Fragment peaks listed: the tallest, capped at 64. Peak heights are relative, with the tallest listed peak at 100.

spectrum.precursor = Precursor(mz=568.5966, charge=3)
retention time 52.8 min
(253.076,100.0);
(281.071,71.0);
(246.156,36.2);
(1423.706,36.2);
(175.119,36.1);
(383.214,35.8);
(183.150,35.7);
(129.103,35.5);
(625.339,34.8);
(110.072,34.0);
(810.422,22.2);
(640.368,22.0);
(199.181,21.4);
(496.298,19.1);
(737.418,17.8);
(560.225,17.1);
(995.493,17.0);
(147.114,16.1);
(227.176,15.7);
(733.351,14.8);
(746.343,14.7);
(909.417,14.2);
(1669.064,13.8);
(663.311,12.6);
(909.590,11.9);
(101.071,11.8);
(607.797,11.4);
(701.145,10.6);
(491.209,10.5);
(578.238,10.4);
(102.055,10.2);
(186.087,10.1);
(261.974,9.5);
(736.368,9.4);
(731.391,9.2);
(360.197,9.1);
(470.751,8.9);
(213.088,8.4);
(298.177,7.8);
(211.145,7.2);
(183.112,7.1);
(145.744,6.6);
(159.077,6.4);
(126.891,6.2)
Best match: C[Pyro-carbamidomethyl]HPISMGQGQEIHAR (likely, 75%); none of these (long shot, 25%)
Neutral mass: 1702.768 Da
Annotation:
(253.076,100.0) = a2;
(281.071,71.0) = b2;
(246.156,36.2) = y2;
(1423.706,36.2) = y13;
(175.119,36.1) = y1;
(383.214,35.8) = y3;
(183.150,35.7) = internal PI-CO;
(129.103,35.5) = ?;
(625.339,34.8) = y5;
(110.072,34.0) = imm. H;
(810.422,22.2) = y7;
(640.368,22.0) = ?;
(199.181,21.4) = ?;
(496.298,19.1) = y4;
(737.418,17.8) = ?;
(560.225,17.1) = b5-H2O;
(995.493,17.0) = y9;
(147.114,16.1) = ?;
(227.176,15.7) = ?;
(733.351,14.8) = ?;
(746.343,14.7) = ?;
(909.417,14.2) = ?;
(1669.064,13.8) = ?;
(663.311,12.6) = ?;
(909.590,11.9) = ?;
(101.071,11.8) = imm. Q;
(607.797,11.4) = ?;
(701.145,10.6) = ?;
(491.209,10.5) = b4;
(578.238,10.4) = b5;
(102.055,10.2) = imm. E;
(186.087,10.1) = internal GQ;
(261.974,9.5) = ?;
(736.368,9.4) = y6-NH3;
(731.391,9.2) = ?;
(360.197,9.1) = ?;
(470.751,8.9) = ?;
(213.088,8.4) = ?;
(298.177,7.8) = internal PIS;
(211.145,7.2) = internal PI;
(183.112,7.1) = ?;
(145.744,6.6) = ?;
(159.077,6.4) = ?;
(126.891,6.2) = ?

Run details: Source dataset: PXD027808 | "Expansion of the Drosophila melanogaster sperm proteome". Derived from Drosophila melanogaster. Experimental condition: strain: w1118; material: sperm from seminal vesicles; time: 7 days old; medium: cornmeal medium. Protein digestion was performed with trypsin. Acquired on Q Exactive.